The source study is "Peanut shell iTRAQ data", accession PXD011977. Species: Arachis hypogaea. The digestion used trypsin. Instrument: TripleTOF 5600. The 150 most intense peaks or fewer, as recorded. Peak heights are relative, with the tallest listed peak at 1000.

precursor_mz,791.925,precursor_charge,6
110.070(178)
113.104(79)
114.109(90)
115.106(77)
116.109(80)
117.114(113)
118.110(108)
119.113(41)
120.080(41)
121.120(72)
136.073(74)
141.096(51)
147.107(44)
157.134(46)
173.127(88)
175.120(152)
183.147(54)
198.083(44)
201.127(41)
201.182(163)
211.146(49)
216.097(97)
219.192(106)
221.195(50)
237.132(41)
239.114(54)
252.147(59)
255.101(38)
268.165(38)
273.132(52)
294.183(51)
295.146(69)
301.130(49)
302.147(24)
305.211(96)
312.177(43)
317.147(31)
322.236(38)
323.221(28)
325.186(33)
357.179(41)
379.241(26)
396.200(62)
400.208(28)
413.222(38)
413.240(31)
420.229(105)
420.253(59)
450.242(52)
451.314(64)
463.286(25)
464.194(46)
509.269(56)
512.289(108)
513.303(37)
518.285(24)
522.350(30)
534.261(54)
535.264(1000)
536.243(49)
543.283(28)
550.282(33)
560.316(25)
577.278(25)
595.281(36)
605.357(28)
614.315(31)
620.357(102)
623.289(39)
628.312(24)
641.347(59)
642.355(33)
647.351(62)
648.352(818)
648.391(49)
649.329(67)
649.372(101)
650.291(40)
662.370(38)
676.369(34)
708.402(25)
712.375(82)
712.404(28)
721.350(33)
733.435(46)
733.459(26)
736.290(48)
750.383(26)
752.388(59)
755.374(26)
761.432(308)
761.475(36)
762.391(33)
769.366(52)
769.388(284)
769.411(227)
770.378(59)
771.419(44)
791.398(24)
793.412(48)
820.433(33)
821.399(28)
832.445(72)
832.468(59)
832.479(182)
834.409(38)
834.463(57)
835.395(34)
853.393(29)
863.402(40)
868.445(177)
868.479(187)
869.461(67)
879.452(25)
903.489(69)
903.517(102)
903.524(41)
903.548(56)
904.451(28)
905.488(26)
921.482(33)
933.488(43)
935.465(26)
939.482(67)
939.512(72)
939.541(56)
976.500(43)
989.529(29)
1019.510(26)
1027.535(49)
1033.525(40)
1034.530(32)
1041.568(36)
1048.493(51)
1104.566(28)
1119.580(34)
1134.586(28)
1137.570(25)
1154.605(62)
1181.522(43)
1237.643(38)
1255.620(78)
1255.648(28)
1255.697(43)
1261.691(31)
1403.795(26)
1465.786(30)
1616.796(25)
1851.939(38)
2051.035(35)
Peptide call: (+304.21)-DDLIAALTVNDK(+304.21)GDALNASYYHVVNPLTNTAVGAEVTHR
Confidence in the match: good
Also possible: n/a
Formula: C194[13C]14H333N57[15N]2O67
Monoisotopic mass: 4745.4874 Da
Backbone bonds with an ion: 18 of 38
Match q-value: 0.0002
Neutral mass: 4745.506 Da
Ions assigned: 110.070 imm H, 113.104 reporter ion, 114.109 reporter ion, 115.106 reporter ion, 116.109 reporter ion, 117.114 reporter ion, 118.110 reporter ion, 119.113 reporter ion, 121.120 reporter ion, 136.073 imm Y, 175.120 y1, 216.097 int(TN), 237.132 int(HV), 239.114 int(TH), 273.132 int(YH-CO), 295.146 y2-NH3, 301.130 int(YH), 305.211 tag ion, 312.177 y2, 317.147 int(TNT), 325.186 int(NPL), 357.179 int(GDAL), 396.200 y3-NH3, 413.222 y3, 413.240 int(DLIA), 450.242 int(HVVN), 464.194 int(YYH), 512.289 y4, 535.264 b2, 605.357 int(DK(+304.21)G), 620.357 a3, 628.312 y12^2, 641.347 y5, 642.355 y5 isotope, 648.352 b3, 712.375 y6, 733.435 a4, 761.432 b4, 769.388 y7, 832.468 b5, 868.479 y8, 903.517 b6, 921.482 y9-H2O, 939.512 y9, 939.541 b12^2, 1137.570 y11-NH3, 1154.605 y11, 1237.643 y12-H2O, 1255.620 y12, 1465.786 y14